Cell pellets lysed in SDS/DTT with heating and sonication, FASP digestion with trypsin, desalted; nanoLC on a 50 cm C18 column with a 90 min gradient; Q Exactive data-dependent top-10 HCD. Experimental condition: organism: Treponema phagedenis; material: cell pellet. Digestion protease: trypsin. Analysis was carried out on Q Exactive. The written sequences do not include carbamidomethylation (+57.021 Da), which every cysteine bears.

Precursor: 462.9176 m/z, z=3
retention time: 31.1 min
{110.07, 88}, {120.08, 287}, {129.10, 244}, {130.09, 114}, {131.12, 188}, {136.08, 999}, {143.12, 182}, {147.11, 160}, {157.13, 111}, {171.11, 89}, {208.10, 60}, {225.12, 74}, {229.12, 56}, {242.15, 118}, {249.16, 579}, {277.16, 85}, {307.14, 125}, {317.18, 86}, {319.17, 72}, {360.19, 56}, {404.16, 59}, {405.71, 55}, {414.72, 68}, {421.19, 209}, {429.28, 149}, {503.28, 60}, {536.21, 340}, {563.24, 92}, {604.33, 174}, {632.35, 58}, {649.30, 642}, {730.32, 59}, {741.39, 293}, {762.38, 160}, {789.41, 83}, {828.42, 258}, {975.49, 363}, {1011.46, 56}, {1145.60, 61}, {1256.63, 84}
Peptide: LQAVFSHTEQVK
ID confidence: almost certain, 99%
Mass error: +0.5 ppm
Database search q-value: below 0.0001
Precursor neutral mass: 1385.731 Da
Fragment annotation:
y1	147.11
y4	503.28
y5	604.33
y6	741.39
y7	828.42
y7²⁺	414.72
y8	975.49
y10	1145.60
b2	242.15
y1-H2O	129.10
y1-NH3	130.09
y7-H2O²⁺	405.71
y11-NH3	1256.63
b2-NH3	225.12
Imm-H	110.07
Imm-F	120.08
Probable co-eluting peptide: YLIDNCK (2+, m/z 463.23): b2 277.16, y2 307.14, y3 421.19, y4 536.21, y5 649.30, y6 762.38